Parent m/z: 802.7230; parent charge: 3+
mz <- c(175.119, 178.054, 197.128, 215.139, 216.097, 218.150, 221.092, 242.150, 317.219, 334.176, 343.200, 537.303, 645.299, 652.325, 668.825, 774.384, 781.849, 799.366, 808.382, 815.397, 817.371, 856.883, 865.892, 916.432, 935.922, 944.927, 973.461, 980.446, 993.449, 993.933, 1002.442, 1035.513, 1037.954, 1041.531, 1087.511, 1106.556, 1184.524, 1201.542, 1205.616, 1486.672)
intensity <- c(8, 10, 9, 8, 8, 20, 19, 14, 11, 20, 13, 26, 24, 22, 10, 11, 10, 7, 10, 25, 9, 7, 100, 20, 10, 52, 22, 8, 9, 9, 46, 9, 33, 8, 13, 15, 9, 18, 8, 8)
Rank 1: AGLTSQAYKDAVNNGTYDGYVAK
Assignment confidence: 0.99
Modifications: none | Calculated mass: 2405.1499 Da | Precursor error: -1.1 ppm | Share of listed intensity explained: 43% | Cleavages seen: 14 of 22 | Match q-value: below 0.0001 | Source protein: Thioredoxin-like fold domain-containing protein (FRAAL1524, Q0RQJ4) | Species: Frankia alni
Peak annotations:
y(2)	218.150
y(3)	317.219
y(5)	537.303
y(6)	652.325
y(7)	815.397
y(8)	916.432
y(9)	973.461
y(10)	1087.511
y(11)	1201.542
y(14)	1486.672
b(3)	242.150
b(4)	343.200
b(10)	1035.513
b(11)	1106.556
b(12)	1205.616
y(11)-NH3	1184.524
y(15)-NH3^2+	799.366
y(18)-NH3^2+	980.446
b(8)-H2O	774.384
int. YVA	334.176

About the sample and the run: The sample under study is from Frankia alni ACN14a. Sample details: strain: ACN14a. Digestion was done with trypsin. Measured on Q Exactive.